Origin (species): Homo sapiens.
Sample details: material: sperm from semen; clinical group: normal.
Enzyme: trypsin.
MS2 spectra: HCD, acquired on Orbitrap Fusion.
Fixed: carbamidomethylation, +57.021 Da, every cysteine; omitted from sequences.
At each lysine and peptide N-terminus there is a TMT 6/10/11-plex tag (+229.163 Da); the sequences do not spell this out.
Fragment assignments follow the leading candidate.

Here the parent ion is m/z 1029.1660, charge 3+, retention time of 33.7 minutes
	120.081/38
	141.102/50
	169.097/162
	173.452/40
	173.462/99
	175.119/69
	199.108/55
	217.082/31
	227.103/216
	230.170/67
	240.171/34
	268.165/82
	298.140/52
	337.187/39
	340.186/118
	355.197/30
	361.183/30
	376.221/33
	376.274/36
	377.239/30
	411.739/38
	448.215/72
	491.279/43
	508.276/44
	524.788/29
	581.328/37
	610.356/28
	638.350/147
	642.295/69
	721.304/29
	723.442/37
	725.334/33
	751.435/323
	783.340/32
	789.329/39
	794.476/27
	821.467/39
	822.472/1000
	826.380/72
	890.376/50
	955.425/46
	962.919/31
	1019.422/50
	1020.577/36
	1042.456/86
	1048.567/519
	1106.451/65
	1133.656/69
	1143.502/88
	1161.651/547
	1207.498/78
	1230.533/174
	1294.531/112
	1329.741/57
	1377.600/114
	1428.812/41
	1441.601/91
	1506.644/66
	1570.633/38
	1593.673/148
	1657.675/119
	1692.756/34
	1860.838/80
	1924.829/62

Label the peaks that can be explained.
175.119 is y_1, 361.183 is y_3, 448.215 is y_4, 642.295 is y_6, 789.329 is y_7, 890.376 is y_8, 1019.422 is y_9, 1106.451 is y_10, 1207.498 is y_11, 1294.531 is y_12, 1441.601 is y_13, 721.304 is y_13^2, 1570.633 is y_14, 1657.675 is y_15, 1924.829 is y_18, 962.919 is y_18^2, 377.239 is b_1, 491.279 is b_2, 638.350 is b_3, 751.435 is b_4, 822.472 is b_5, 1048.567 is b_7, 1161.651 is b_8, 1329.741 is b_10, 1428.812 is b_11, 725.334 is y_7-CH4SO, 826.380 is y_8-CH4SO, 955.425 is y_9-CH4SO, 1042.456 is y_10-CH4SO, 1143.502 is y_11-CH4SO, 1230.533 is y_12-CH4SO, 1377.600 is y_13-CH4SO, 1506.644 is y_14-CH4SO, 1593.673 is y_15-CH4SO, 1692.756 is y_16-CH4SO, 1860.838 is y_18-CH4SO, 610.356 is a_3, 723.442 is a_4, 794.476 is a_5, 1020.577 is a_7, 1133.656 is a_8, 141.102 is AP-CO internal, 169.097 is AP internal, 199.108 is PE-CO internal, 217.082 is SE internal, 227.103 is PE internal, 268.165 is PAV internal, 298.140 is APE internal, 340.186 is PEL internal, 355.197 is PAVS internal, 508.276 is PELPA internal, 120.081 is F immonium, 230.170 is intact tag

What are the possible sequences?
FNFLAPELPAVSEFSTSETM[Oxidation]GHSADR
Probability: 99%

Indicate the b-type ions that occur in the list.
b1, b2, b3, b4, b5, b7, b8, b10 and b11.

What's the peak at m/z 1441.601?
m/z 1441.601 is assigned as y_13, that is, the last 13 residues (FSTSETMGHSADR), charge 1+.